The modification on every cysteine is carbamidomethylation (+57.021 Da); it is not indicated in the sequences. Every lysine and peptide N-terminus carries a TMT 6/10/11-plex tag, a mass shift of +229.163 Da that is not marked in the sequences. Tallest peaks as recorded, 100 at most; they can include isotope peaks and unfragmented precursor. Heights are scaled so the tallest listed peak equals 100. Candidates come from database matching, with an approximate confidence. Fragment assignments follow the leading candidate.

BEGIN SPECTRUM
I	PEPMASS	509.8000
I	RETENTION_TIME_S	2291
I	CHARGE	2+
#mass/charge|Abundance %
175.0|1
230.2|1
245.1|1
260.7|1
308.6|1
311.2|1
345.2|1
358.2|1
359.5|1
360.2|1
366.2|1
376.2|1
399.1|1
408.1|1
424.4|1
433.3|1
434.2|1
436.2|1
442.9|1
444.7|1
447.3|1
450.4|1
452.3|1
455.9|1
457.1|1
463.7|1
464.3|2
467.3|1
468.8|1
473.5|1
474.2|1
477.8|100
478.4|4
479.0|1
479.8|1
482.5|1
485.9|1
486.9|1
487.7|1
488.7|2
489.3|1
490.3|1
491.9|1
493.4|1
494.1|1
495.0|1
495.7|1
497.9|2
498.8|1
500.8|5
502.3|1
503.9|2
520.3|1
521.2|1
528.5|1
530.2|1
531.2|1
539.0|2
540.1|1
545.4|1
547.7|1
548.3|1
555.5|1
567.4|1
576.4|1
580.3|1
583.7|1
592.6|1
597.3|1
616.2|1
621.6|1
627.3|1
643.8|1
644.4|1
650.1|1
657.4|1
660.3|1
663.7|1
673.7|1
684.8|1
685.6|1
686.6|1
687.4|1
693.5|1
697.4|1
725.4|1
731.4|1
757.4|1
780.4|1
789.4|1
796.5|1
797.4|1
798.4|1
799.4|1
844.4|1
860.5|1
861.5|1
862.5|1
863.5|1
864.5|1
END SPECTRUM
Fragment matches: prec-H2O 2+ at 500.8
Peptide: LMADALR
Match confidence: 0.60
Runners-up: -
Neutral mass: 1017.585 Da

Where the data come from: The biological material was derived from Homo sapiens. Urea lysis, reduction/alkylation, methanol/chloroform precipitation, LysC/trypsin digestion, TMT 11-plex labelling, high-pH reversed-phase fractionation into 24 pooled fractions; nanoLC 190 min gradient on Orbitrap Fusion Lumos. The protease here was trypsin. The instrument in this experiment was Orbitrap Fusion Lumos; ions were fragmented by CID. Fragment masses are of low resolution, good to about 0.5 m/z.